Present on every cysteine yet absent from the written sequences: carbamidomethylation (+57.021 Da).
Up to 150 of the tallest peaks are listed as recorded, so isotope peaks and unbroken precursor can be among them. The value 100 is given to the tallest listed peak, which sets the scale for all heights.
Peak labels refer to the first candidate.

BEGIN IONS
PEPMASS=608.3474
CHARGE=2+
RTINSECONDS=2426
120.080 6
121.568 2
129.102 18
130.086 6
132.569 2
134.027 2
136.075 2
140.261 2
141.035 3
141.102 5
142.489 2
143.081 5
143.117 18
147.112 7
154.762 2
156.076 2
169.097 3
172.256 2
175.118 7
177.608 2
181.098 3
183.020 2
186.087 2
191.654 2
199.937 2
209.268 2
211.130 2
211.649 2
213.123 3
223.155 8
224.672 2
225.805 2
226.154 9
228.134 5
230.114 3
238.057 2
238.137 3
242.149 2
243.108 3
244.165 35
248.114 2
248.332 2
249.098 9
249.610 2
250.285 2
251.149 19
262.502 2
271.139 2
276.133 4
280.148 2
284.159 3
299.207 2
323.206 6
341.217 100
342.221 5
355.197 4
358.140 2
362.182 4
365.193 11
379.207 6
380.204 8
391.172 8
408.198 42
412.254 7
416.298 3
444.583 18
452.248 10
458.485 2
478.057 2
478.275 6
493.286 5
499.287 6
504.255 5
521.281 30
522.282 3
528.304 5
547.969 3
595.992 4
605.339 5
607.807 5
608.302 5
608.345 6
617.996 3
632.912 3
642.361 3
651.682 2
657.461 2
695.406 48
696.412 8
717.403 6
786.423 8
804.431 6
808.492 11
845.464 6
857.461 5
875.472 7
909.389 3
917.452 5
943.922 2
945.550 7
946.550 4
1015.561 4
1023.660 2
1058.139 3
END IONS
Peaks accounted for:
147.11 → y1+ +K
244.17 → y2+ +P
341.22 → y3+ +P
412.25 → y4+ +A
499.29 → y5+ +S
695.41 → y7+ +PV
808.49 → y8+ +L
945.55 → y9+ +H
143.08 → b1+ +[+43.0058]-V
271.14 → b2+ +Q
408.20 → b3+ +H
521.28 → b4+ +L
717.40 → b6+ +PV
804.43 → b7+ +S
875.47 → b8+ +A
129.10 → y1-H2O+
130.09 → y1-NH3+
226.15 → y2-H2O+
323.21 → y3-H2O+
528.30 → y10-H2O++
391.17 → b3-NH3+
504.26 → b4-NH3+
786.42 → b7-H2O+
857.46 → b8-H2O+
380.20 → a3+
493.29 → a4+
608.35 → precursor++
141.10 → internal AP-CO
169.10 → internal AP
223.16 → internal HL-CO
251.15 → internal HL
284.16 → internal PVS
355.20 → internal PVSA
379.21 → internal QHL
452.25 → internal PVSAP
342.22 → y3+ isotope
522.28 → b4+ isotope
696.41 → y7+ isotope
946.55 → y9+ isotope
Peptide call: [+43.0058]-VQHLPVSAPPK
Match probability: 0.99
Also possible: none found
Modified residues: carbamylation on the N-terminus; Formula: C55H90N16O15; Share of listed intensity explained: 68%; Bonds covered: 9 of 10; Precursor neutral mass: 1214.680 Da; Residues the ladder does not order: P5-V6

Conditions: The biological source of the sample is Homo sapiens. The digestion used trypsin. Acquired with HCD fragmentation.